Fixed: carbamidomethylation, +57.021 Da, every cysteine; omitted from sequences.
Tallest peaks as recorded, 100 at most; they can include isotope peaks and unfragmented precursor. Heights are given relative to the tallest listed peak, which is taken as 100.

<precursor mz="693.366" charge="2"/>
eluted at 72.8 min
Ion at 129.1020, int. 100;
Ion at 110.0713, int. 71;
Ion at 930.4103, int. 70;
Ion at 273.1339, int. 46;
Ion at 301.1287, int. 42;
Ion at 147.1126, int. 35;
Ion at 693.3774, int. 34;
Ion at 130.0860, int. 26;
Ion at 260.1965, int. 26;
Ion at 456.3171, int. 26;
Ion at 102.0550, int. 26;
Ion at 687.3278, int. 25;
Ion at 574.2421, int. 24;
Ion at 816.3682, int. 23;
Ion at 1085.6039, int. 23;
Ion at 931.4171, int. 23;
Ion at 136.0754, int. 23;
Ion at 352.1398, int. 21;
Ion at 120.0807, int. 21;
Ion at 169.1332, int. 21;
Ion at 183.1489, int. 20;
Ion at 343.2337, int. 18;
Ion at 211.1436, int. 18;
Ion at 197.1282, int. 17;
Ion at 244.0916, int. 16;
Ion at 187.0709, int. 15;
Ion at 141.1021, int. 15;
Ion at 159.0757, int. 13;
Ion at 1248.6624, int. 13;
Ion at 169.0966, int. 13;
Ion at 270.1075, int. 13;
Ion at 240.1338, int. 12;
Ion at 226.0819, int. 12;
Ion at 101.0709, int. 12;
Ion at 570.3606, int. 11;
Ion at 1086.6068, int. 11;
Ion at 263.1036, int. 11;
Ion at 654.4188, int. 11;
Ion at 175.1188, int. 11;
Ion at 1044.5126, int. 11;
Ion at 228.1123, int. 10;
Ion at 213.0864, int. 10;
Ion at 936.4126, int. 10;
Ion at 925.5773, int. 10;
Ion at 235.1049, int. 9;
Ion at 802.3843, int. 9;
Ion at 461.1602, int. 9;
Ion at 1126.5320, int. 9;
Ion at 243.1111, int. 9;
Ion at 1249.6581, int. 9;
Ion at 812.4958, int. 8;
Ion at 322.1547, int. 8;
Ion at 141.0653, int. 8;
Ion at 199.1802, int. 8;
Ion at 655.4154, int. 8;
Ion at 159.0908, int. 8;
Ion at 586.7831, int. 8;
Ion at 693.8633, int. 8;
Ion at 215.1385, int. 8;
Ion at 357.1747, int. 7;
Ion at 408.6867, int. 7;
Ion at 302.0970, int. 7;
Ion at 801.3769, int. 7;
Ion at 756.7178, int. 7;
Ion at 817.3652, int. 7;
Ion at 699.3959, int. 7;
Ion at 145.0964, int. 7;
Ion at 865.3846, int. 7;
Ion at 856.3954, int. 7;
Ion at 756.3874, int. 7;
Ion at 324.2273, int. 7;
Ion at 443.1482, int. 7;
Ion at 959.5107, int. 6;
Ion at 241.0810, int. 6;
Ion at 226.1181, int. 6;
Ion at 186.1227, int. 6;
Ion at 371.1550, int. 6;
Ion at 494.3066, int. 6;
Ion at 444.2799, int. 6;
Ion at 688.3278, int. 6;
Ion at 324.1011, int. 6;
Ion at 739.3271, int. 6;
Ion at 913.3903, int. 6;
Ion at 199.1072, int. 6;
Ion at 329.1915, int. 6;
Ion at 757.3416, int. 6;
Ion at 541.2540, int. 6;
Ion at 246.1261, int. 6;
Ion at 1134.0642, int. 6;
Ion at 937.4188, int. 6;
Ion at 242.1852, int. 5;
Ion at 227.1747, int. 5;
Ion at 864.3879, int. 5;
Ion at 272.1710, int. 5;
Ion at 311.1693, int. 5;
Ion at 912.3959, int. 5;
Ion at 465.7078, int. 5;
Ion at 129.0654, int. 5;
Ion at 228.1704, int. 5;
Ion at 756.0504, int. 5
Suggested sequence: HYCIIENPVLK, high, 99%
Modified residues: only the fixed ones; Elemental formula: C63H100N16O17S; Explained intensity: 60%; Bond coverage: 9 of 10; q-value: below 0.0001; Source protein: Major vault protein (MEDL_1285, A0A8S3PSE1); Protein positions: 85-95; Species: Mytilus edulis; Precursor neutral mass: 1384.717 Da
Explained peaks: 147.1126 is y1, 260.1965 is y2, 456.3171 is y4, 570.3606 is y5, 699.3959 is y6, 925.5773 is y8, 1085.6039 is y9, 1248.6624 is y10, 301.1287 is b2, 461.1602 is b3, 574.2421 is b4, 687.3278 is b5, 816.3682 is b6, 408.6867 is b6^2, 930.4103 is b7, 465.7078 is b7^2, 1126.5320 is b9, 129.1020 is y1-H2O, 130.0860 is y1-NH3, 242.1852 is y2-H2O, 443.1482 is b3-H2O, 912.3959 is b7-H2O, 913.3903 is b7-NH3, 273.1339 is a2, 169.1332 is internal PV-CO, 197.1282 is internal PV, 199.1802 is internal II-CO, 226.0819 is internal EN-H2O, 227.1747 is internal II, 244.0916 is internal EN, 311.1693 is internal NPV, 324.1011 is internal YC, 357.1747 is internal IEN, 102.0550 is imm E, 110.0713 is imm H, 136.0754 is imm Y, 688.3278 is b5+i, 817.3652 is b6+i, 931.4171 is b7+i, 1086.6068 is y9+i, 1249.6581 is y10+i

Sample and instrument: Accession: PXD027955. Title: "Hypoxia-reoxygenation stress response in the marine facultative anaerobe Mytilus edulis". The analysed material came from Mytilus edulis. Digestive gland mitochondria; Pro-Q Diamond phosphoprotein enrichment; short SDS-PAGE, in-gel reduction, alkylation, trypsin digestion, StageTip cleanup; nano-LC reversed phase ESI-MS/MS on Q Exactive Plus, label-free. Sample conditions: material: digestive gland mitochondria; extract: phosphoprotein enrichment; treatment: hypoxia-reoxygenation (10 min anoxia, 15 min reoxygenation). Digestion: trypsin.